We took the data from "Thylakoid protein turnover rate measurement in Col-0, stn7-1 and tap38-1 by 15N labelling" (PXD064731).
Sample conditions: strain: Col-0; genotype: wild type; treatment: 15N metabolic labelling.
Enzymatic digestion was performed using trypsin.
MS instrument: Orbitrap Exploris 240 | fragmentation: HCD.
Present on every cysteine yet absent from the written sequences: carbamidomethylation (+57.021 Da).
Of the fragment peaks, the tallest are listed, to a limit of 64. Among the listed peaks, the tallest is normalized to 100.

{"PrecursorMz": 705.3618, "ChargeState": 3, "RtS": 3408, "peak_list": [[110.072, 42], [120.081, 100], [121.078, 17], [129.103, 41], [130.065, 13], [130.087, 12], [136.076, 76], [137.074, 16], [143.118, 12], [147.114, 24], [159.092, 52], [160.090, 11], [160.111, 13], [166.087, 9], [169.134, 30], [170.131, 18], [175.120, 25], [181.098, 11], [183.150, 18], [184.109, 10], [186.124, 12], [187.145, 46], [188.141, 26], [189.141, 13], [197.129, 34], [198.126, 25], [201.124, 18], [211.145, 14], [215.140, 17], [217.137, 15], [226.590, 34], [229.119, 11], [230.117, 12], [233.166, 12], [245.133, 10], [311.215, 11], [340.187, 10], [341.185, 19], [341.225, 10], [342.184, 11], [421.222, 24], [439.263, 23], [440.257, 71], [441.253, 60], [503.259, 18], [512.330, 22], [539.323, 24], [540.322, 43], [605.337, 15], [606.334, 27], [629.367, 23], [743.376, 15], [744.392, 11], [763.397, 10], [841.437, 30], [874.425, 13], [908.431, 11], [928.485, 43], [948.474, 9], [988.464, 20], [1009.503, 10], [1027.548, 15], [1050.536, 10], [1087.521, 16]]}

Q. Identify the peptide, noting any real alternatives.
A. DKDVWVMNVVSPDGPNTLK
Match confidence: 99%
Also possible: none in contention

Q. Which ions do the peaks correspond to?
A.
* 129.103 = y_1-H2O
* 130.087 = y_1-NH3
* 147.114 = y_1
* 159.092 = imm W
* 421.222 = y_8^2+
* 629.367 = y_6
* 743.376 = b_6
* 744.392 = y_7
* 841.437 = y_8
* 874.425 = b_7
* 928.485 = y_9
* 988.464 = b_8
* 1027.548 = y_10
* 1087.521 = b_9

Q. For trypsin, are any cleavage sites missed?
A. 1 left uncut: after K2.